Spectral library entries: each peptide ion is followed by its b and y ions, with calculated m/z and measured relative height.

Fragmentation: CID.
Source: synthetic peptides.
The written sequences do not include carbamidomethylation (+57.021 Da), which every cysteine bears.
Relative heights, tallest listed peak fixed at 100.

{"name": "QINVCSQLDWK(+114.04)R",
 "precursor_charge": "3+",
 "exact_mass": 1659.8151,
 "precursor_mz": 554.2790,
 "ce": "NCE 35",
 "data": [[175.119, 4, "y1"], [242.150, 3, "b2"], [302.172, 12, "y3^2"], [359.685, 14, "y4^2"], [416.227, 16, "y5^2"], [417.257, 12, "y2"], [455.261, 4, "b4"], [480.257, 5, "y6^2"], [523.773, 24, "y7^2"], [603.336, 100, "y3"], [615.292, 3, "b5"], [653.322, 17, "y9^2"], [702.324, 4, "b6"], [710.344, 47, "y10^2"], [718.363, 31, "y4"], [766.886, 2, "y11^2"], [830.383, 4, "b7"], [831.447, 14, "y5"]]}

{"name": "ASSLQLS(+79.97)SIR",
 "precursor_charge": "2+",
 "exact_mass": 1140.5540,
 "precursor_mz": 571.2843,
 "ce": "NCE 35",
 "data": [[175.119, 22, "y1"], [246.108, 3, "b3"], [288.203, 20, "y2"], [359.193, 22, "b4"], [375.235, 22, "y3"], [392.192, 13, "y6^2"], [448.734, 21, "y7^2"], [487.251, 39, "b5"], [492.250, 75, "y8^2"], [535.766, 23, "y9^2"], [542.233, 100, "y4"], [600.335, 34, "b6"], [655.317, 85, "y5"], [767.333, 13, "b7"], [783.376, 23, "y6"], [896.460, 16, "y7"], [967.450, 6, "b9"], [983.492, 17, "y8"]]}

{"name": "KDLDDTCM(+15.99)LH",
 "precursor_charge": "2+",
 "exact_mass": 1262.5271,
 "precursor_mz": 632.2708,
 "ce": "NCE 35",
 "data": [[244.129, 8, "b2"], [269.161, 17, "y2"], [339.141, 6, "y5^2"], [357.213, 11, "b3"], [396.654, 3, "y6^2"], [416.196, 8, "y3"], [454.168, 11, "y7^2"], [472.240, 39, "b4"], [498.194, 6, "b8^2"], [510.710, 6, "y8^2"], [554.736, 6, "b9^2"], [568.223, 67, "y9^2"], [576.227, 19, "y4"], [587.267, 61, "b5"], [677.275, 53, "y5"], [688.315, 8, "b6"], [792.302, 50, "y6"], [848.345, 11, "b7"], [907.328, 31, "y7"], [995.381, 17, "b8"], [1020.412, 31, "y8"], [1108.465, 100, "b9"], [1135.439, 61, "y9"]]}

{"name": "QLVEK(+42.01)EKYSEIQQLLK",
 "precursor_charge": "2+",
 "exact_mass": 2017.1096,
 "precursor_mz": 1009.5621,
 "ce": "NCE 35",
 "data": [[341.218, 4, "b3"], [373.281, 10, "y3"], [470.261, 5, "b4"], [501.340, 13, "y4"], [625.361, 3, "y10^2"], [629.398, 27, "y5"], [638.825, 2, "b10^2"], [640.366, 5, "b5"], [689.882, 2, "y11^2"], [695.367, 3, "b11^2"], [742.482, 36, "y6"], [759.396, 9, "b12^2"], [769.409, 14, "b6"], [774.935, 43, "y12^2"], [823.425, 15, "b13^2"], [839.457, 32, "y13^2"], [871.525, 70, "y7"], [879.967, 30, "b14^2"], [888.991, 33, "y14^2"], [897.504, 9, "b7"], [936.509, 21, "b15^2"], [945.533, 16, "y15^2"], [958.557, 70, "y8"], [1060.567, 15, "b8"], [1121.620, 100, "y9"], [1147.599, 6, "b9"], [1249.715, 62, "y10"], [1276.642, 12, "b10"], [1378.758, 46, "y11"], [1389.726, 19, "b11"], [1517.785, 12, "b12"], [1548.863, 21, "y12"], [1645.843, 5, "b13"], [1677.906, 12, "y13"], [1758.927, 5, "b14"], [1776.974, 5, "y14"], [1872.011, 1, "b15"]]}

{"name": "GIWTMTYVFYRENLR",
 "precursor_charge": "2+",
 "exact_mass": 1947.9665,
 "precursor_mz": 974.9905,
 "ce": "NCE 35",
 "data": [[288.203, 12, "y2"], [357.192, 12, "b3"], [402.246, 50, "y3"], [458.240, 29, "b4"], [531.289, 46, "y4"], [589.280, 8, "b5"], [630.330, 25, "y9^2"], [680.854, 12, "y10^2"], [687.390, 17, "y5"], [690.328, 12, "b6"], [709.850, 8, "b11^2"], [746.374, 29, "y11^2"], [774.371, 12, "b12^2"], [796.898, 50, "y12^2"], [831.393, 17, "b13^2"], [850.453, 33, "y6"], [853.391, 21, "b7"], [887.935, 25, "b14^2"], [889.938, 100, "y13^2"], [946.480, 46, "y14^2"], [997.521, 21, "y7"], [1096.590, 29, "y8"], [1099.528, 8, "b9"], [1259.653, 21, "y9"], [1360.701, 21, "y10"], [1418.693, 58, "b11"], [1491.741, 12, "y11"], [1547.735, 58, "b12"], [1592.789, 12, "y12"], [1661.778, 17, "b13"], [1774.862, 50, "b14"]]}

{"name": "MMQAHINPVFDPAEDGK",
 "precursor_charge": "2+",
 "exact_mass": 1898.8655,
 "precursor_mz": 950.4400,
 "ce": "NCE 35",
 "data": [[319.161, 3, "y3"], [391.147, 2, "b3"], [448.204, 2, "y4"], [462.184, 1, "b4"], [599.243, 12, "b5"], [616.294, 82, "y6"], [712.327, 34, "b6"], [719.852, 6, "y13^2"], [731.321, 13, "y7"], [755.370, 3, "y14^2"], [819.400, 4, "y15^2"], [826.370, 32, "b7"], [848.877, 1, "b15^2"], [878.389, 10, "y8"], [884.920, 2, "y16^2"], [923.423, 2, "b8"], [977.457, 2, "y9"], [1022.491, 12, "b9"], [1074.510, 39, "y10"], [1169.559, 20, "b10"], [1188.553, 48, "y11"], [1284.586, 100, "b11"], [1301.637, 19, "y12"], [1438.696, 10, "y13"], [1452.676, 3, "b13"], [1509.733, 4, "y14"], [1581.719, 7, "b14"], [1696.746, 13, "b15"]]}

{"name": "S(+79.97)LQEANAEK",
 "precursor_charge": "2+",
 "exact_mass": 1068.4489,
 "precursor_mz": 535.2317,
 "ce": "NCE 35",
 "data": [[266.640, 1, "y5^2"], [276.155, 12, "y2"], [281.090, 16, "b2"], [331.161, 2, "y6^2"], [347.193, 31, "y3"], [395.190, 44, "y7^2"], [409.148, 39, "b3"], [451.733, 5, "y8^2"], [461.235, 33, "y4"], [609.228, 20, "b5"], [661.315, 100, "y6"], [723.271, 11, "b6"], [789.374, 56, "y7"], [794.308, 9, "b7"], [923.351, 16, "b8"]]}

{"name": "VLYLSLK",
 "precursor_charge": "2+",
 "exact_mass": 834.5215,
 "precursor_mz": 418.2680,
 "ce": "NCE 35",
 "data": [[213.160, 27, "b2"], [347.229, 2, "y3"], [376.223, 3, "b3"], [460.313, 5, "y4"], [623.376, 100, "y5"], [736.460, 6, "y6"]]}

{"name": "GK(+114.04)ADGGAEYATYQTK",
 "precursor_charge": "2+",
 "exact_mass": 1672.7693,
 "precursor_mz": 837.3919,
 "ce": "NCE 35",
 "data": [[248.160, 3, "y2"], [300.167, 13, "b2"], [336.159, 3, "b7^2"], [371.204, 19, "b3"], [376.219, 22, "y3"], [482.212, 2, "b9^2"], [486.231, 33, "b4"], [502.240, 4, "y8^2"], [537.759, 3, "y9^2"], [539.282, 30, "y4"], [543.252, 7, "b5"], [568.254, 2, "b11^2"], [600.274, 10, "b6"], [640.330, 49, "y5"], [671.311, 26, "b7"], [687.812, 7, "y13^2"], [711.367, 60, "y6"], [713.815, 10, "b13^2"], [764.339, 19, "b14^2"], [800.353, 49, "b8"], [808.881, 18, "y14^2"], [874.430, 69, "y7"], [963.417, 38, "b9"], [1003.473, 51, "y8"], [1034.454, 46, "b10"], [1074.510, 21, "y9"], [1131.532, 29, "y10"], [1135.501, 25, "b11"], [1188.553, 80, "y11"], [1298.565, 20, "b12"], [1303.580, 76, "y12"], [1374.617, 100, "y13"], [1426.623, 24, "b13"], [1527.671, 11, "b14"]]}

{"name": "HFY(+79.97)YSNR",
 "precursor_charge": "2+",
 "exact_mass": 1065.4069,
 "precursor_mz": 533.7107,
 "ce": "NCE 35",
 "data": [[175.119, 6, "y1"], [285.135, 50, "b2"], [289.162, 5, "y2"], [346.117, 2, "b4^2"], [376.194, 6, "y3"], [446.655, 2, "b6^2"], [465.181, 24, "y6^2"], [528.164, 7, "b3"], [539.257, 9, "y4"], [691.228, 7, "b4"], [778.260, 2, "b5"], [782.287, 100, "y5"], [892.303, 10, "b6"], [929.355, 67, "y6"]]}

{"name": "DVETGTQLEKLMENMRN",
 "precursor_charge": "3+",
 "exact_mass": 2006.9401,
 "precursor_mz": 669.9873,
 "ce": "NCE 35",
 "data": [[215.103, 5, "b2"], [289.162, 2, "y2"], [344.145, 4, "b3"], [397.668, 2, "y6^2"], [420.202, 3, "y3"], [445.193, 3, "b4"], [502.214, 1, "b5"], [518.257, 4, "y8^2"], [534.245, 11, "y4"], [551.275, 5, "b10^2"], [582.779, 5, "y9^2"], [603.262, 7, "b6"], [607.817, 8, "b11^2"], [639.321, 4, "y10^2"], [663.288, 13, "y5"], [673.337, 2, "b12^2"], [703.350, 3, "y11^2"], [737.858, 8, "b13^2"], [753.874, 8, "y12^2"], [782.385, 22, "y13^2"], [794.328, 11, "y6"], [832.908, 38, "y14^2"], [844.405, 3, "b8"], [860.400, 7, "b15^2"], [897.430, 100, "y15^2"], [907.412, 2, "y7"], [938.451, 18, "b16^2"], [973.447, 2, "b9"], [1101.542, 2, "b10"], [1214.626, 3, "b11"]]}